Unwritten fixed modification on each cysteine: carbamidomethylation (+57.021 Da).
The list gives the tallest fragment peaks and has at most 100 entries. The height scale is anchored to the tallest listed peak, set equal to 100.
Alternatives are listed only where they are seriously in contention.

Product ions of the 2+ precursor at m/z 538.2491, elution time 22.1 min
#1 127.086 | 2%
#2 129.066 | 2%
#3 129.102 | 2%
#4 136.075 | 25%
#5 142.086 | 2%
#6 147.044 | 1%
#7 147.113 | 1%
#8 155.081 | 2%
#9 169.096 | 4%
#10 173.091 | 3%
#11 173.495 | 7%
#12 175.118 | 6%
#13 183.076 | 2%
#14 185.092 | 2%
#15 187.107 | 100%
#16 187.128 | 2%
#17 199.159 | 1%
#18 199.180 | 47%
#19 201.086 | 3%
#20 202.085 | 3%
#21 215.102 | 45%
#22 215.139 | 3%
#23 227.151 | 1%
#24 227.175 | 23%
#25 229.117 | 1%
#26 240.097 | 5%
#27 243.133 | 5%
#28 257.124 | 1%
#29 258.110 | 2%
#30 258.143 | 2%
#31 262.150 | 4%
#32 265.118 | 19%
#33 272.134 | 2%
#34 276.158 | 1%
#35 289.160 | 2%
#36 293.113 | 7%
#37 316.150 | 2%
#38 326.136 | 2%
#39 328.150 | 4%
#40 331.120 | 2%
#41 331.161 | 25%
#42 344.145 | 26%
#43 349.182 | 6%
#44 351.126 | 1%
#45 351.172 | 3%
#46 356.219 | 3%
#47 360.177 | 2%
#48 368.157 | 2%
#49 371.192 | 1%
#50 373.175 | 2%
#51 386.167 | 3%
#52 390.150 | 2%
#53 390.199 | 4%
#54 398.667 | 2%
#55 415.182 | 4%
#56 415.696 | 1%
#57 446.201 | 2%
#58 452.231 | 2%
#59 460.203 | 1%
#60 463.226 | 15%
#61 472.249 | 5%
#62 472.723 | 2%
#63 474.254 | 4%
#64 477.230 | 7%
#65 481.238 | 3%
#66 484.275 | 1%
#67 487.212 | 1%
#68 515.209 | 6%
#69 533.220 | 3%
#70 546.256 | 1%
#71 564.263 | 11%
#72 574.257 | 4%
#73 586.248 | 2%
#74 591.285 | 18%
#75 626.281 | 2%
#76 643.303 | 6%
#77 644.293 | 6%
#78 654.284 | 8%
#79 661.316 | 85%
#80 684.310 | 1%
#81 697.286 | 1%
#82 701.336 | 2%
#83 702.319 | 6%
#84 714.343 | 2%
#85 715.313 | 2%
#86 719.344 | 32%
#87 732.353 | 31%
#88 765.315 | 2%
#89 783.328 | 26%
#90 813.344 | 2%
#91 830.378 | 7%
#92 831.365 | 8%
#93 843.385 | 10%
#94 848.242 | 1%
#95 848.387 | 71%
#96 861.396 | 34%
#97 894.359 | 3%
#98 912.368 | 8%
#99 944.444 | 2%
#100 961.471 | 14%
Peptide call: DVEAPSSNEK
Conf.: 99%
Lower-ranked matches: nothing close
PTMs: none; Formula: C43H70N12O20; Explained intensity: 48%; Protein's organism: Mus musculus; Observed mass: 1074.484 Da
Peak assignments:
ion	m/z
a2	187.107
y6	661.316
b2	215.102
y8	861.396
y7	732.353
b3	344.145
y6^2	331.161
y5	564.263
y8-H2O	843.385
y4	477.230
y6-H2O	643.303
y6-NH3	644.293
int PSSNE	515.209
int AP	169.096
y3	390.199
b4	415.182
int PSSN	386.167
int EA	201.086
int EA-CO	173.091
int EA-H2O	183.076
y7-H2O	714.343
y1-H2O	129.102
b3-H2O	326.136
y2-H2O	258.143
y3-NH3	373.175
int PS	185.092
a3	316.150
y5-H2O	546.256
y1	147.113
y2	276.158
int VE	229.117
y4-NH3	460.203

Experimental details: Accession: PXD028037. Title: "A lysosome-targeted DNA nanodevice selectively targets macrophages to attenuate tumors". Sample: Mus musculus. The digesting enzyme was trypsin. The spectra come from Orbitrap Fusion Lumos, and fragmentation was by HCD.